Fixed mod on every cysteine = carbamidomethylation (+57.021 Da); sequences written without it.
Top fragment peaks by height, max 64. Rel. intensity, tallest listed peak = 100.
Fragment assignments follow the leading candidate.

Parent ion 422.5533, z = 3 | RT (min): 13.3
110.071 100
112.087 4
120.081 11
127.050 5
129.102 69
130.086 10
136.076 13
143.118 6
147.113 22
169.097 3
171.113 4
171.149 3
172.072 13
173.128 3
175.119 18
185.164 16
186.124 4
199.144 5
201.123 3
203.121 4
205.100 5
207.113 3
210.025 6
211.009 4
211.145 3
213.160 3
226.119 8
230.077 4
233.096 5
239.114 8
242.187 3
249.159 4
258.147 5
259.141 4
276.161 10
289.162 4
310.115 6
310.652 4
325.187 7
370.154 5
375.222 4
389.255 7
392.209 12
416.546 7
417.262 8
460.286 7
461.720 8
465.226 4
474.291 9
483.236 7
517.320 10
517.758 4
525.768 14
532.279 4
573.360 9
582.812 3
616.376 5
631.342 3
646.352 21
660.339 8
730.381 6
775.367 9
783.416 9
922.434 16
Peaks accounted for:
175.119,y1
389.255,y3
646.352,y5
783.416,y6
392.209,y6++
239.114,b2
370.154,b3
483.236,b4
310.652,b5++
259.141,y2-NH3
186.124,y3-H2O++
465.226,b4-H2O
416.546,parent-H2O+++
110.071,immonium H
112.087,immonium R-NH3
Candidates, best first:
- HTMIHEQITR 99%
Mods: none | Chemical formula: C53H88N18O16S | Precursor mass error: +2.7 ppm | Bonds covered: 6 of 9 | Neutral mass: 1264.638 Da

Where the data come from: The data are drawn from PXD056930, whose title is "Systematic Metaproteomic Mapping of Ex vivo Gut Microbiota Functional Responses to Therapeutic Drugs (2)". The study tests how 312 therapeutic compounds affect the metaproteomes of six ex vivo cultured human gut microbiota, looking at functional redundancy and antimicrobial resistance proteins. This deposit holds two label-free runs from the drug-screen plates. Recorded for this sample: organism: human gut metagenome; material: feces (ex vivo cultured gut microbiota). The peptides result from digestion with trypsin. Instrument and fragmentation method: Orbitrap Exploris 480, HCD.